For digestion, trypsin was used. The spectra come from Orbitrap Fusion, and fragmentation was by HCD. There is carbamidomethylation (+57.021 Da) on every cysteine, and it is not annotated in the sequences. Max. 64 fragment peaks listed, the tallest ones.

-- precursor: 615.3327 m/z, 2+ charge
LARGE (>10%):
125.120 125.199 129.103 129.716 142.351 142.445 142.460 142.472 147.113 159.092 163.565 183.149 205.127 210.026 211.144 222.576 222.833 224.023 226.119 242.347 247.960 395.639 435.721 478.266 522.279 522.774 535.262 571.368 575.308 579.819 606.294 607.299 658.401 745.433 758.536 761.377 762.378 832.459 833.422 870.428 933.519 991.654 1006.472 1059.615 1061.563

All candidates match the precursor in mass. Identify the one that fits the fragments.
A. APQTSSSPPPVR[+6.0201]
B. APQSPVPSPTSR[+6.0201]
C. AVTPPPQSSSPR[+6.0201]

Answer: A

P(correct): 99%
What each peak is: 832.459 -> y8, 522.279 -> y10-H2O 2+, 933.519 -> y9, 571.368 -> y5, 1061.563 -> y10, 745.433 -> y7, 579.819 -> y11 2+, 522.774 -> y10-NH3 2+, 658.401 -> y6